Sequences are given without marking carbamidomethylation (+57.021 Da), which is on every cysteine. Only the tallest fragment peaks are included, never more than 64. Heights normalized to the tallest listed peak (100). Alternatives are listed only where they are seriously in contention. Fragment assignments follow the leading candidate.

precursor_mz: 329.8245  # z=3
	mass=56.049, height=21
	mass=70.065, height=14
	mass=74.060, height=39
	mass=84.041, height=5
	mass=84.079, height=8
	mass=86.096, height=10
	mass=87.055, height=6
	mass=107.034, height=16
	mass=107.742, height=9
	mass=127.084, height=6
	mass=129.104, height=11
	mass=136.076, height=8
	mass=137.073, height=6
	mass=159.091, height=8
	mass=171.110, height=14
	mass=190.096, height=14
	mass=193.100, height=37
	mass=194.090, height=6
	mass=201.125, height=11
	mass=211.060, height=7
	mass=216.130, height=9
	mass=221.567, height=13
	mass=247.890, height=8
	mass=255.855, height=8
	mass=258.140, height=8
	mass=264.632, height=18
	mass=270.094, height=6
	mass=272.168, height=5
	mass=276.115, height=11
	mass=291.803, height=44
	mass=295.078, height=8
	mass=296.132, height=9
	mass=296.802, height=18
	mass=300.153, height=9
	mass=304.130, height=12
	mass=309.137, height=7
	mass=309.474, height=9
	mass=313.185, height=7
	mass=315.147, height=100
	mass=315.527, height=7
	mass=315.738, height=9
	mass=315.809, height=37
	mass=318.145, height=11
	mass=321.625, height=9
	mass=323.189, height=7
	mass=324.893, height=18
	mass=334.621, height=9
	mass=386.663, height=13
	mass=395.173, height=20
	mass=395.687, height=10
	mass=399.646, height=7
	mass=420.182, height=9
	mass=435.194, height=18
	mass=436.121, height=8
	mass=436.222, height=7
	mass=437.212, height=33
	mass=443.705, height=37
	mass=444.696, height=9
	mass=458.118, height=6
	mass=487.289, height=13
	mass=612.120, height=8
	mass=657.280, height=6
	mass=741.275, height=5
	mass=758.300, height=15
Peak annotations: none
Potential peptides: unassigned

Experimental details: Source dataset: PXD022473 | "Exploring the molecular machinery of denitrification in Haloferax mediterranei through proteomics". Source organism: Haloferax mediterranei ATCC 33500. The sample: strain: R-4 (ATCC 33500); material: membrane fraction (detergent micelles); genotype: wild type; treatment: anaerobic with 50 mM nitrate (denitrifying); time: 6 days anaerobic incubation; medium: 20% salt water with 0.5% yeast extract; extract: Triton X-100 solubilised membrane proteins; method: reversed-phase peptide LC, positive ESI QTOF, Auto MS/MS. The proteins underwent trypsin digestion. Fragmentation mode: CID.